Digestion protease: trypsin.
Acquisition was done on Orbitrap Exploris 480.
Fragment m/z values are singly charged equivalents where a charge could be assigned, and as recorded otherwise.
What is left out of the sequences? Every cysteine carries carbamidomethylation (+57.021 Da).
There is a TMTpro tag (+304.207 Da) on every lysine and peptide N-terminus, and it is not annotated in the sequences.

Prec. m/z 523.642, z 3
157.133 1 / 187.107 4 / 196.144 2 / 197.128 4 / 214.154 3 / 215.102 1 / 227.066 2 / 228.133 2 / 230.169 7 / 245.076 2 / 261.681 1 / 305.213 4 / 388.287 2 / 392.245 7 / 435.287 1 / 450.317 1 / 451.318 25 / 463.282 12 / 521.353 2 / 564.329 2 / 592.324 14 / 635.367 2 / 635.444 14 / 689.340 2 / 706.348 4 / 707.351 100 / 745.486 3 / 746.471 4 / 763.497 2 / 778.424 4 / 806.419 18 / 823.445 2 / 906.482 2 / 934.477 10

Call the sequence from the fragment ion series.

The neutral mass is 1567.904 Da for the 3+ precursor at m/z 523.642.

y series (read from the C-terminus; start 19.018, water plus a proton):
y1 451.318: +432.300 = K(+304.21)
y3 635.444: +184.126 = a mass that would fit A + L/I
y4 763.497: +128.053 = Q
Last y ion to MH+: 805.41 = a gap, left open

b ladder from the N-terminus, baseline proton = 1.007:
b1 392.245: +391.238 = S with the terminal +304.21
b2 463.282: +71.037 = A
b3 592.324: +129.042 = E
b4 707.351: +115.027 = D
b5 806.419: +99.068 = V
b6 934.477: +128.058 = Q
(MH+ - H2O) less the final b ion: 616.42 = a gap, left open

These steps get as far as SAEDVQ<gap 184.126>K, leaving the gaps open.

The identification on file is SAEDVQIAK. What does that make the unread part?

Gap 184.126 -> IA (184.121)
The whole peptide comes to 1567.907 Da, against 1567.904 measured.

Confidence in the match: 99%
Peak identities: int(DV-CO) at 187.107 | int(DV) at 215.102 | int(ED-H2O) at 227.066 | int(VQ) at 228.133 | int(ED) at 245.076 | y2^2 at 261.681 | tag ion at 305.213 | b1 at 392.245 | a2 at 435.287 | y1 at 451.318 | b2 at 463.282 | a3 at 564.329 | b3 at 592.324 | y3 at 635.444 | b4-H2O at 689.340 | b4 at 707.351 | y4-H2O at 745.486 | y4-NH3 at 746.471 | y4 at 763.497 | a5 at 778.424 | b5 at 806.419 | a6 at 906.482 | b6 at 934.477